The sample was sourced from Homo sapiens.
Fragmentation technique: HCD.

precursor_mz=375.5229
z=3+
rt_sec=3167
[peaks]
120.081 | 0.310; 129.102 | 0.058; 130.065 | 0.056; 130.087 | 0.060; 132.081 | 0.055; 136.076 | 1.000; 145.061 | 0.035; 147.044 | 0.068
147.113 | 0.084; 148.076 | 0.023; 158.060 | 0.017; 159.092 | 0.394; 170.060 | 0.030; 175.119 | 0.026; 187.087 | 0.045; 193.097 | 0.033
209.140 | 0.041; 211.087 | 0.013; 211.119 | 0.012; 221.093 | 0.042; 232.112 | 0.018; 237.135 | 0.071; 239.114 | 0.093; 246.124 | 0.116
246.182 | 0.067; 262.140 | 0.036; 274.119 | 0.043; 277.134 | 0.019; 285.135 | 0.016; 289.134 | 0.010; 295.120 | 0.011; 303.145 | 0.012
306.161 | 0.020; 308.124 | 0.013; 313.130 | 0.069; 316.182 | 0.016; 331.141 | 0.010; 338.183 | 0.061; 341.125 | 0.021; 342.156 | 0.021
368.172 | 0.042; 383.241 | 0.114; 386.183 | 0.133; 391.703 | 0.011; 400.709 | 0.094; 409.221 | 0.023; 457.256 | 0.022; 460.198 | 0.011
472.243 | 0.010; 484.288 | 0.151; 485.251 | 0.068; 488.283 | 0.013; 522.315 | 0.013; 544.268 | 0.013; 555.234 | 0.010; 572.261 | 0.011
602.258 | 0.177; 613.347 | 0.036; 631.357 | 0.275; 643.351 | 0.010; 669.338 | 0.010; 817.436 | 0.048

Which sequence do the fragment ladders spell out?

The precursor sits at m/z 375.5229 with charge 3+, so the neutral mass is 1123.547 Da.

Reading from the C-terminal end, the y series starts at water plus a proton (19.018):
y1 147.113: +128.095 = K
y2 246.182: +99.069 = V
y3 383.241: +137.059 = H
y4 484.288: +101.047 = T
y5 631.357: +147.069 = F
y6 817.436: +186.079 = W
Subtract the last y ion from the whole peptide (MH+): 307.12 = tentatively C(+57.02) + F, order unknown

Reading from the N-terminal end, the b series starts at a proton (1.007):
b2 221.093: +220.086 = tentatively G + Y, order unknown
b3 308.124: +87.031 = S

Reading, N- to C-terminus: [220.086 Da]SWFTHVK (unresolved stretches are given as masses).

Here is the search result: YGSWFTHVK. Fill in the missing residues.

220.086 = YG (calculated 220.085)
The peptide's calculated mass is 1123.545 Da.

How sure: 0.99
Fragment matches: 120.08: F immonium; 129.10: y1-H2O; 130.09: y1-NH3; 136.08: Y immonium; 145.06: int. GS; 147.11: y1; 159.09: W immonium; 193.10: a2; 209.14: int. HV-CO; 211.12: int. TH-CO; 221.09: b2; 237.14: int. HV; 239.11: int. TH; 246.12: int. SW-CO; 246.18: y2; 274.12: int. SW; 308.12: b3; 313.13: int. GSW-H2O; 316.18: y5^2; 331.14: int. GSW; 338.18: int. THV; 368.17: int. FTH-H2O; 383.24: y3; 386.18: int. FTH; 400.71: y6-NH3^2; 409.22: y6^2; 472.24: y8-H2O^2; 484.29: y4; 485.25: int. FTHV; 572.26: int. WFTH; 613.35: y5-H2O; 631.36: y5; 817.44: y6